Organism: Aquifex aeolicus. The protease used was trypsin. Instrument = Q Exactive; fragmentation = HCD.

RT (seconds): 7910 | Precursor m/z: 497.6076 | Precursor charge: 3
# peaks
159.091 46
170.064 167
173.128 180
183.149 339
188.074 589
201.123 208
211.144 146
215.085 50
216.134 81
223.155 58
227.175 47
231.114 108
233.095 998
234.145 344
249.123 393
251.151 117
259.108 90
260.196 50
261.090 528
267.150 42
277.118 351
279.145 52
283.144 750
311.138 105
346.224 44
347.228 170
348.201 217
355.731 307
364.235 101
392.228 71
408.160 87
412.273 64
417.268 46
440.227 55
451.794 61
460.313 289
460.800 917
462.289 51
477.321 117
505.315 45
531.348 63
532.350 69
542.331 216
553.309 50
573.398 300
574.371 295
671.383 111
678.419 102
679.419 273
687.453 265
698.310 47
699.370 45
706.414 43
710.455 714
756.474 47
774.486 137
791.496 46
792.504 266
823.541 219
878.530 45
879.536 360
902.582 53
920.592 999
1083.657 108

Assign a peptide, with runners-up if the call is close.
#1 MEFYPIHILLSK 0.99

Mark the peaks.
- 234.145: y2
- 347.228: y3
- 460.313: y4
- 573.398: y5
- 710.455: y6
- 355.731: y6^2+
- 823.541: y7
- 412.273: y7^2+
- 920.592: y8
- 460.800: y8^2+
- 1083.657: y9
- 542.331: y9^2+
- 261.090: b2
- 408.160: b3
- 216.134: y2-H2O
- 902.582: y8-H2O
- 451.794: y8-H2O^2+
- 671.383: y11-H2O^2+
- 233.095: a2
- 173.128: LS-CO internal
- 183.149: PI-CO internal
- 201.123: LS internal
- 211.144: PI internal
- 223.155: IH-CO internal
- 227.175: IL internal
- 249.123: EF-CO internal
- 251.151: IH internal
- 259.108: EF-H2O internal
- 277.118: EF internal
- 283.144: FY-CO internal
- 311.138: FY internal
- 348.201: PIH internal
- 364.235: IHI internal
- 477.321: IHIL internal
- 574.371: PIHIL internal
- 687.453: PIHILL internal

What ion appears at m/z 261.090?
Assignment for m/z 261.090: b2, i.e. the first 2 residues (ME), charge 1+.

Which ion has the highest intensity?
m/z 920.592 = y8; the last 8 residues (PIHILLSK), charge 1+.